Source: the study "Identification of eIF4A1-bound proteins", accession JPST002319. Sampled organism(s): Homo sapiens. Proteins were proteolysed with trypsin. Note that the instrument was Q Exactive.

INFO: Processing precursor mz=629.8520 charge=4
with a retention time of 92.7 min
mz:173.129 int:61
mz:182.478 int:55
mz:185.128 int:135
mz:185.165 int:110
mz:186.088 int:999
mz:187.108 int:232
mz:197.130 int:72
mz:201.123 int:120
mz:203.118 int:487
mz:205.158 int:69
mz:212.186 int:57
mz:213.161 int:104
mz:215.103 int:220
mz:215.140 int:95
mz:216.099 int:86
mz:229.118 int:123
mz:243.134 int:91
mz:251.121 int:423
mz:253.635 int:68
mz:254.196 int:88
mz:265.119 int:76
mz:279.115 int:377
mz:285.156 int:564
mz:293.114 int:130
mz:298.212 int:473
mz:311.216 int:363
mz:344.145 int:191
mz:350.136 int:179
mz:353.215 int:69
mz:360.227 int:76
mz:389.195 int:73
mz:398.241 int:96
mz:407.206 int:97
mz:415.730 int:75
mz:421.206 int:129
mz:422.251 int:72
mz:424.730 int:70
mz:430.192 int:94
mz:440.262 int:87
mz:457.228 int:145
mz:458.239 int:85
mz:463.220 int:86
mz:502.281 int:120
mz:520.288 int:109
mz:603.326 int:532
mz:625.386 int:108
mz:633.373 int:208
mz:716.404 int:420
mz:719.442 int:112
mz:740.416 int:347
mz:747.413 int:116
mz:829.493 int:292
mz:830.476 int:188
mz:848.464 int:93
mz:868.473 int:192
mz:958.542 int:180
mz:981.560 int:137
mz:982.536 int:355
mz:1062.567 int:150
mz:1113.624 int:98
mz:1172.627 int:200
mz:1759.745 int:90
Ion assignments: y2 = 254.196, y3 = 311.216, y4 = 440.262, y5 = 603.326, y6 = 716.404, y7 = 829.493, y8 = 958.542, y10 = 1172.627, b2 = 186.088, b3 = 285.156, b4 = 398.241, y4-H2O = 422.251, y15-NH3^2 = 848.464, int DVE = 344.145, int YEG = 350.136, int PAHT = 407.206, int NTVD = 430.192, int DVEL = 457.228, int IYEG = 463.220, int PAHTL = 520.288, int PAHTLL = 633.373
Match: GQVLPAHTLLNTVDVELIYEGVK[+8.0142]
Confidence in the match: 99%
Other candidates: none close
Modifications: a heavy SILAC label on K23; Molecular formula: C108[13C]6H186N26[15N]2O35; Calculated monoisotopic mass: 2515.3777 Da; Precursor mass error: +0.5 ppm; Intensity explained: 45%; Bonds covered: 11 of 22; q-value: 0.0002; Protein: Acetyl-CoA carboxylase 1 (ACACA, Q13085); Position in protein: 658-680; Residues whose order the peaks leave open: G1-Q2, P5-V13, D14-V15, V22-K23